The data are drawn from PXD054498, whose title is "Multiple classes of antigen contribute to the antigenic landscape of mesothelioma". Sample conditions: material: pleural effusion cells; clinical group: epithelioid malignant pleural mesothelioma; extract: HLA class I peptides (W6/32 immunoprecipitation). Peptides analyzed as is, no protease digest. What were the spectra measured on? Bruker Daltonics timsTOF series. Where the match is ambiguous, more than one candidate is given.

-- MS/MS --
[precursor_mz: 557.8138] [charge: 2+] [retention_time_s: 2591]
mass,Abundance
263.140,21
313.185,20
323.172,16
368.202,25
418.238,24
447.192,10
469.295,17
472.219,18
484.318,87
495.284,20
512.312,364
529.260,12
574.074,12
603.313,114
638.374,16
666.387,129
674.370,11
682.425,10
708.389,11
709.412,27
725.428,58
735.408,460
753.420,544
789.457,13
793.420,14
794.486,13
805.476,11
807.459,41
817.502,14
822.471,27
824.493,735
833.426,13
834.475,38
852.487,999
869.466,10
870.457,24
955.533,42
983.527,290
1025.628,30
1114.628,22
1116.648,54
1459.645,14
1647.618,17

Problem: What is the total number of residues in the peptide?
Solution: A total of 10 residues.

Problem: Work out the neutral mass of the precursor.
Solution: Neutral mass = 2 × (m/z − 1.00728) = 1113.613 Da.

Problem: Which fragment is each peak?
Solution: 263.14 (y2), 418.24 (b8-17(2+)), 472.22 (internal PGSVM), 484.32 (a4), 495.28 (b4-17), 512.31 (b4), 603.31 (y6), 666.39 (b6), 725.43 (a7), 735.41 (b7-18), 753.42 (b7), 824.49 (a8), 834.48 (b8-18), 852.49 (b8), 955.53 (a9), 983.53 (b9), 1114.63 (precursor)

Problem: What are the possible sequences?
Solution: RELLPGSVML, probability 99%

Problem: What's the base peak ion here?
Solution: Ion: b8. m/z: 852.487. Corresponds to the first 8 residues (RELLPGSV), charge 1+.

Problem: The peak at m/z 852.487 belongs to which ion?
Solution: m/z 852.487: b8, the first 8 residues (RELLPGSV), charge 1+.